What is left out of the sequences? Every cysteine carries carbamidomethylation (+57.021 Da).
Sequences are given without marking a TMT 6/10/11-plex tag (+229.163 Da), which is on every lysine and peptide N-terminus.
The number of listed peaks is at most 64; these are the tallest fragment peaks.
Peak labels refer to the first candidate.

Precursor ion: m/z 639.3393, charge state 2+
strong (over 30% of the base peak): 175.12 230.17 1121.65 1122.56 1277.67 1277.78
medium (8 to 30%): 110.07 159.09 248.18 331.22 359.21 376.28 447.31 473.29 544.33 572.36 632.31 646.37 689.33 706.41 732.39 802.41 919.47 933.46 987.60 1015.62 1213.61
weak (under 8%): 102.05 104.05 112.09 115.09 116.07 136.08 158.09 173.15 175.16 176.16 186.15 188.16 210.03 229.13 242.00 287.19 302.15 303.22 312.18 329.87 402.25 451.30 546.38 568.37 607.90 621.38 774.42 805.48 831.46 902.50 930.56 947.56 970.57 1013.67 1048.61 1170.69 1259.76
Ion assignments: y1 +R at 175.12 | y6 at 646.37 | y9 +ASD at 919.47 | b1 +E at 359.21 | b4 +ASD at 632.31 | b5 +G at 689.33 | b6 +I at 802.41 | b7 +M at 933.46 | y1-NH3 at 158.09 | y2-NH3 at 229.13 | a1 at 331.22 | a2 at 402.25 | a6 at 774.42 | parent at 1277.67 | internal GIM at 302.15 | imm. E at 102.05 | imm. M at 104.05 | imm. R-NH3 at 112.09 | intact tag at 230.17
Plausible peptides:
1. EASDGIMVAR, probability 0.99
Modified residues: only the fixed ones; Molecular formula: C50[13C]4H93N14[15N]O18S; Explained intensity: 43%; Cleavages seen: 6 of 9; Protein match: Pyruvate kinase PKM (PKM, P14618); Residues: 285-294; Taxon: Homo sapiens; Neutral mass: 1276.664 Da; Cleavage: one end was not made by the enzyme; Residues the ladder does not order: A2-D4, V8-A9

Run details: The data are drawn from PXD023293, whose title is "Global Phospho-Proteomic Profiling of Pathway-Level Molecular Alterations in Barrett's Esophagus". This sample is of Homo sapiens origin. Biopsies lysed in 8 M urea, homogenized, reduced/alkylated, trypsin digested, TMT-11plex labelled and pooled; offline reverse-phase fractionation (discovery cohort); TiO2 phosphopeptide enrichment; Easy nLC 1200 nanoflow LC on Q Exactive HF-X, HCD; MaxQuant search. Sample conditions: material: esophageal biopsy; multiplexed: Barrett's esophagus, paired adjacent normal and non-Barrett's control biopsies. The sample was digested using trypsin. The mass spectrometer used for acquisition was Q Exactive HF-X. The peak lists were processed by MaxQuant, which moves fragments of known charge to their 1+ m/z.